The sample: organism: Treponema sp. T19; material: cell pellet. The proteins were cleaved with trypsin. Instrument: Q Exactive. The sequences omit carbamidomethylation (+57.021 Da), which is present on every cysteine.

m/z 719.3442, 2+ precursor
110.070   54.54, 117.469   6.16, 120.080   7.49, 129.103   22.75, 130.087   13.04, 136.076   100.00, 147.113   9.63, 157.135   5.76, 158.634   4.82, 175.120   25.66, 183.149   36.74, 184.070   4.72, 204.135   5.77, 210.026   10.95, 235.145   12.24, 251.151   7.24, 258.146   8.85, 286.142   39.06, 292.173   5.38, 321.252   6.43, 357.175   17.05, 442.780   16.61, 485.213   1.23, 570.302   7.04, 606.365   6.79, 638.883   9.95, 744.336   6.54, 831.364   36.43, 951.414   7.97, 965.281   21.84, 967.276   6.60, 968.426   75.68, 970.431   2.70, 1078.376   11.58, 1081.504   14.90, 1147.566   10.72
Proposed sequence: DGIAIHSENYYR - 99%
Formula: C63H92N18O21
Monoisotopic mass: 1436.6684 Da
Intensity explained: 61%
Order not shown by the fragments: D1-I3, E8-Y11
Assignments: 110.070 imm H, 136.076 imm Y, 175.120 y1, 251.151 int IH, 258.146 a3, 286.142 b3, 357.175 b4, 744.336 y5, 831.364 y6, 951.414 y7-NH3, 968.426 y7, 1081.504 y8